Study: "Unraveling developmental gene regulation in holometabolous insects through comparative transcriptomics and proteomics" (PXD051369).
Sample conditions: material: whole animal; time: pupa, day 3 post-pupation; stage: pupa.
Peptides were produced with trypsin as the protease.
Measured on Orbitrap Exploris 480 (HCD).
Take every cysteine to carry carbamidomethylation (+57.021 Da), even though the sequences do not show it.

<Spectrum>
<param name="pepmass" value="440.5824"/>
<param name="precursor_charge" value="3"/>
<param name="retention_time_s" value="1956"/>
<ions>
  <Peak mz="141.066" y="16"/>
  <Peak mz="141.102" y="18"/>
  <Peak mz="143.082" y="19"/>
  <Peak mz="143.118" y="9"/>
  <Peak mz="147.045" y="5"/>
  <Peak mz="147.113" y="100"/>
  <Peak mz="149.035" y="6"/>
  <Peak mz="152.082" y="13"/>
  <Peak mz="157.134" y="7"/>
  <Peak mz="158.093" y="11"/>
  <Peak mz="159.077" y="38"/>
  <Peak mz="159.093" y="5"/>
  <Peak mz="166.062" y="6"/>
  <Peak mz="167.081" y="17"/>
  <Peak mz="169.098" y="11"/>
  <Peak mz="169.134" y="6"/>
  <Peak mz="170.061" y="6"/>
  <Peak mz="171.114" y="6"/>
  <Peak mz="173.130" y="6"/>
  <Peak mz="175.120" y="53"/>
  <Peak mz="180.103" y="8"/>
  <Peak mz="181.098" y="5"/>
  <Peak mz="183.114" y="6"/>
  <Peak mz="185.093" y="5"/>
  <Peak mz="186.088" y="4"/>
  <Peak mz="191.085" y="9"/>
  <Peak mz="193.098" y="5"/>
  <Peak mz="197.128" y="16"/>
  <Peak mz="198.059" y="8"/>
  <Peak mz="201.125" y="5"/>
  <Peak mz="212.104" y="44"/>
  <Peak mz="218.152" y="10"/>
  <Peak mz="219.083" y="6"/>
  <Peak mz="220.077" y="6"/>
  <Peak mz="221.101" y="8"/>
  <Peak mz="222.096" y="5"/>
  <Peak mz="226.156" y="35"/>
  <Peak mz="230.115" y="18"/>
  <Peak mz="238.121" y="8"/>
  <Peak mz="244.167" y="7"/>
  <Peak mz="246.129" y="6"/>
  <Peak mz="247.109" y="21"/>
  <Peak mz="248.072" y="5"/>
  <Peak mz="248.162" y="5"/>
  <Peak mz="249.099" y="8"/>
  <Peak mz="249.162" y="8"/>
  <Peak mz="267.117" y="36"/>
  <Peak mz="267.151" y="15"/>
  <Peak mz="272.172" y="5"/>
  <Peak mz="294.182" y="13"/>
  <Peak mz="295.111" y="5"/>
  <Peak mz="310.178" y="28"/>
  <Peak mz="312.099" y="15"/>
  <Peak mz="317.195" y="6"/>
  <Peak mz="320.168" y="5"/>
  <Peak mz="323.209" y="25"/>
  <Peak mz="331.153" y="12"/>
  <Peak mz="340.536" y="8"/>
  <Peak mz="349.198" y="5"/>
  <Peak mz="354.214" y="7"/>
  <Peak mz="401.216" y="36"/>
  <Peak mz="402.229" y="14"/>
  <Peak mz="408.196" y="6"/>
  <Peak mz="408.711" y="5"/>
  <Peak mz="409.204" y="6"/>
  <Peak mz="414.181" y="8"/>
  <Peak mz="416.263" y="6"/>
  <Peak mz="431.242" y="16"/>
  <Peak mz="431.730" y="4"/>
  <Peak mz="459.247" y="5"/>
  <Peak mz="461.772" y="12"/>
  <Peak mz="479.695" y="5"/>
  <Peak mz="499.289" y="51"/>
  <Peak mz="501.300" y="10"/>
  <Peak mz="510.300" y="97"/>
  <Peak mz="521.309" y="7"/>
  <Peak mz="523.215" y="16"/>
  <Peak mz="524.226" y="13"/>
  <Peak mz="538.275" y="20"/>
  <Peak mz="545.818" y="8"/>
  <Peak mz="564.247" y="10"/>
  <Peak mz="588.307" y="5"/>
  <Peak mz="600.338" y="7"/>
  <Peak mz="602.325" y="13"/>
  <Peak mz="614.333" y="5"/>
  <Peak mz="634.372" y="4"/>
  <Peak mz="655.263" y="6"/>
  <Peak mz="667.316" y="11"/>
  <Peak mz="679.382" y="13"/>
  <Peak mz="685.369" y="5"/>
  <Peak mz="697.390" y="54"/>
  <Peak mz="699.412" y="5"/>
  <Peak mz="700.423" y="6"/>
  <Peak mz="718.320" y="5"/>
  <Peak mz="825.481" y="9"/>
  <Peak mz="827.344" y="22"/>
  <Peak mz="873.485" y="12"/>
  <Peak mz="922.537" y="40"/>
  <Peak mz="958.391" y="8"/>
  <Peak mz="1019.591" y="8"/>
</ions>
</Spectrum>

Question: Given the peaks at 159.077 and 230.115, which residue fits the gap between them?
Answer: With a residue mass of 71.037, alanine (A) matches the gap of 71.038.

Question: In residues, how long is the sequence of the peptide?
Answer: 14 residues in total.

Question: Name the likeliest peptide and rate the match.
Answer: {"ASAAPPKPTPPSAK": "99%"}

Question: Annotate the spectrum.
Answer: b2-H2O 141.066 | y1 147.113 | b2 159.077 | y2-NH3 201.125 | b3-H2O 212.104 | y2 218.152 | b3 230.115 | int PPK 323.209 | y7(2+) 349.198 | y9(2+) 461.772 | y5 499.289 | y10(2+) 510.300 | int PPKPT 521.309 | y11(2+) 545.818 | y6 600.338 | y7-H2O 679.382 | y7 697.390 | y8 825.481 | y9 922.537 | y10 1019.591

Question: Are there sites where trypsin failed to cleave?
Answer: None present.

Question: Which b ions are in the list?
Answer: b2 and b3.

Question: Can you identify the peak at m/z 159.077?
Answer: Assignment for m/z 159.077: b2, i.e. the first 2 residues (AS), charge 1+.